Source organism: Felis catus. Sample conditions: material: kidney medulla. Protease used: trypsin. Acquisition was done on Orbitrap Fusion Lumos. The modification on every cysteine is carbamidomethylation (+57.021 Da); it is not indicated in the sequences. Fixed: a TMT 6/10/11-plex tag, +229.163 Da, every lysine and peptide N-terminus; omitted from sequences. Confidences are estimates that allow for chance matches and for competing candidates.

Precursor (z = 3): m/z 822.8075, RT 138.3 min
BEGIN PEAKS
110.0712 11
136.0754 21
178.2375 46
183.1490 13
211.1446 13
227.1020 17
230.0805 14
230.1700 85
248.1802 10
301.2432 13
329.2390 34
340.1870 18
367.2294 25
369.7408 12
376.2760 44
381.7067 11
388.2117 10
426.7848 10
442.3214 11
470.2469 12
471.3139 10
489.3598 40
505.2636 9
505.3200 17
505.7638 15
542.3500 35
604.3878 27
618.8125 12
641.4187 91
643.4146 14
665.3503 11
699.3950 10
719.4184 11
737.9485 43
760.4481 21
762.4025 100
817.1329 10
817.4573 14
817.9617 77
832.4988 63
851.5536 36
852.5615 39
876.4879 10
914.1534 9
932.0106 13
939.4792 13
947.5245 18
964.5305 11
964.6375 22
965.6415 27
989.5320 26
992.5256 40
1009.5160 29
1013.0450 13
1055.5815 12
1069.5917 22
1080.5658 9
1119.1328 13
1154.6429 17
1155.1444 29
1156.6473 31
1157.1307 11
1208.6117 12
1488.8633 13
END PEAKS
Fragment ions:
| m/z | ion |
|---|---|
| 376.2760 | y1 |
| 489.3598 | y2 |
| 604.3878 | y3 |
| 719.4184 | y4 |
| 832.4988 | y5 |
| 947.5245 | y6 |
| 737.9485 | y9++ |
| 1013.0450 | y14++ |
| 1069.5917 | y15++ |
| 329.2390 | b1 |
| 442.3214 | b2 |
| 992.5256 | b7 |
| 760.4481 | b10++ |
| 817.9617 | b11++ |
| 932.0106 | b13++ |
| 989.5320 | b14++ |
| 301.2432 | a1 |
| 964.5305 | a7 |
| 817.1329 | precursor-NH3+++ |
| 230.1700 | whole tag |
Interpretation: VLNSFSDGLKN[Deamidated]IDDLK
Reliability: confident
Lower-ranked matches: nothing close
Cleavages seen: 9 of 15